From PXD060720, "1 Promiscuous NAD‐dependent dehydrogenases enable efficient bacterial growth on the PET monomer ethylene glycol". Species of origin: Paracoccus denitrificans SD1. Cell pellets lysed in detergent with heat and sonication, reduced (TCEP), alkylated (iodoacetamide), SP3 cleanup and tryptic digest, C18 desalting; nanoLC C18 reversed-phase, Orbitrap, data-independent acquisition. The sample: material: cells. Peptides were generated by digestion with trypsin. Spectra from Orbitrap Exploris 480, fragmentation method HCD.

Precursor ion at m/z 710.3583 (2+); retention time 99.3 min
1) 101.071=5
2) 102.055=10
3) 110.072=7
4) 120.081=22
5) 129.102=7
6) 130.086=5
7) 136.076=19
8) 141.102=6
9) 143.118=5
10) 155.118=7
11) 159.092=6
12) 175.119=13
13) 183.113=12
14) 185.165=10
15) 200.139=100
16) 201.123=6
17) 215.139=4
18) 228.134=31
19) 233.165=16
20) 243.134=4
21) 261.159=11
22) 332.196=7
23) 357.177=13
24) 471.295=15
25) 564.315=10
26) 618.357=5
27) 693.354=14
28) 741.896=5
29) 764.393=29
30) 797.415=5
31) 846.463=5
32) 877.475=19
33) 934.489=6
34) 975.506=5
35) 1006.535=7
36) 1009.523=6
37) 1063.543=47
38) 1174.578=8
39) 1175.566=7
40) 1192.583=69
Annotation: 175.119 (y1); 564.315 (y4); 693.354 (y5); 764.393 (y6); 877.475 (y7); 1063.543 (y9); 1192.583 (y10); 228.134 (b2); 357.177 (b3); 1174.578 (y10-H2O); 1175.566 (y10-NH3); 200.139 (a2); 215.139 (IE-CO internal); 233.165 (FL-CO internal); 243.134 (IE internal); 261.159 (FL internal); 102.055 (Imm-E); 120.081 (Imm-F)
Assignment: NIEGELAEFLER [0.99]
PTMs: none | Formula: C62H98N16O22 | Monoisotopic mass: 1418.7042 Da | Intensity explained: 73% | Cleavages seen: 7 of 11 | Protein match: Beta-lactamase domain protein (Pden_2228, A1B476) | Residues: 503-514 | Organism: Paracoccus denitrificans | Observed mass: 1418.702 Da